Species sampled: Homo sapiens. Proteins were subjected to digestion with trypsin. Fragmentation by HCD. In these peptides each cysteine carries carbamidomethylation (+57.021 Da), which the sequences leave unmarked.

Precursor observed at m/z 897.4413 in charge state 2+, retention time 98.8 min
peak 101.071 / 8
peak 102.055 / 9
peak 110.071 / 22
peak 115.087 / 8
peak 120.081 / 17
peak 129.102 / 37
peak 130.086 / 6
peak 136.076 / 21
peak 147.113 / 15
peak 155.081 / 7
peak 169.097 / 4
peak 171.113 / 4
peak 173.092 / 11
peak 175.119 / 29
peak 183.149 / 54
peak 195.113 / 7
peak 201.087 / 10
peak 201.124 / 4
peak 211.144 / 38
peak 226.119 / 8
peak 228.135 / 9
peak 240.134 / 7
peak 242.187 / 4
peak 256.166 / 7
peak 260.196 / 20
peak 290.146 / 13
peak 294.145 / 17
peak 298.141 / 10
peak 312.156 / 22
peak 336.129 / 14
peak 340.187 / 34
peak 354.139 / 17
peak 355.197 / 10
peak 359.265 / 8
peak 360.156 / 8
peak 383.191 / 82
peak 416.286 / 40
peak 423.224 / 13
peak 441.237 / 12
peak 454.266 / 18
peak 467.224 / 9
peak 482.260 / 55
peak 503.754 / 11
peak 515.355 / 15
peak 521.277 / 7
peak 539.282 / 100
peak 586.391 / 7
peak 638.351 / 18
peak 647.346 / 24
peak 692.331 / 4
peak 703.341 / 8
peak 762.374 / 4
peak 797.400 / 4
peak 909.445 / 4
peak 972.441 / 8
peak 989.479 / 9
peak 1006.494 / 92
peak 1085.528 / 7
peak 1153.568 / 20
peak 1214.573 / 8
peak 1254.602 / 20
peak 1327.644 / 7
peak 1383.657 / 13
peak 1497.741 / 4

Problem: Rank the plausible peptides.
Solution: AEPLETFPFDQSKER - near certain, 99%

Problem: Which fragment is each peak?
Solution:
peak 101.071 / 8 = immonium Q
peak 102.055 / 9 = immonium E
peak 110.071 / 22 = unknown
peak 115.087 / 8 = unknown
peak 120.081 / 17 = immonium F
peak 129.102 / 37 = unknown
peak 130.086 / 6 = unknown
peak 136.076 / 21 = unknown
peak 147.113 / 15 = unknown
peak 155.081 / 7 = unknown
peak 169.097 / 4 = unknown
peak 171.113 / 4 = unknown
peak 173.092 / 11 = a2
peak 175.119 / 29 = y1
peak 183.149 / 54 = unknown
peak 195.113 / 7 = unknown
peak 201.087 / 10 = b2
peak 201.124 / 4 = unknown
peak 211.144 / 38 = unknown
peak 226.119 / 8 = unknown
peak 228.135 / 9 = unknown
peak 240.134 / 7 = unknown
peak 242.187 / 4 = unknown
peak 256.166 / 7 = unknown
peak 260.196 / 20 = unknown
peak 290.146 / 13 = unknown
peak 294.145 / 17 = unknown
peak 298.141 / 10 = b3
peak 312.156 / 22 = unknown
peak 336.129 / 14 = unknown
peak 340.187 / 34 = internal EPL
peak 354.139 / 17 = unknown
peak 355.197 / 10 = unknown
peak 359.265 / 8 = unknown
peak 360.156 / 8 = internal PFD
peak 383.191 / 82 = unknown
peak 416.286 / 40 = unknown
peak 423.224 / 13 = unknown
peak 441.237 / 12 = internal PLET
peak 454.266 / 18 = unknown
peak 467.224 / 9 = unknown
peak 482.260 / 55 = unknown
peak 503.754 / 11 = y8 2+
peak 515.355 / 15 = unknown
peak 521.277 / 7 = unknown
peak 539.282 / 100 = unknown
peak 586.391 / 7 = unknown
peak 638.351 / 18 = unknown
peak 647.346 / 24 = y5
peak 692.331 / 4 = y11 2+
peak 703.341 / 8 = internal PFDQSK
peak 762.374 / 4 = y6
peak 797.400 / 4 = y13 2+
peak 909.445 / 4 = y7
peak 972.441 / 8 = unknown
peak 989.479 / 9 = y8-NH3
peak 1006.494 / 92 = y8
peak 1085.528 / 7 = unknown
peak 1153.568 / 20 = y9
peak 1214.573 / 8 = unknown
peak 1254.602 / 20 = y10
peak 1327.644 / 7 = unknown
peak 1383.657 / 13 = y11
peak 1497.741 / 4 = unknown

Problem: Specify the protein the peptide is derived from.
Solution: Sulfide:quinone oxidoreductase, mitochondrial (SQOR, Q9Y6N5), residues 397 to 411.

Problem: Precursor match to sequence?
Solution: The mass error is +2.7 ppm, as the calculated m/z is 897.4389.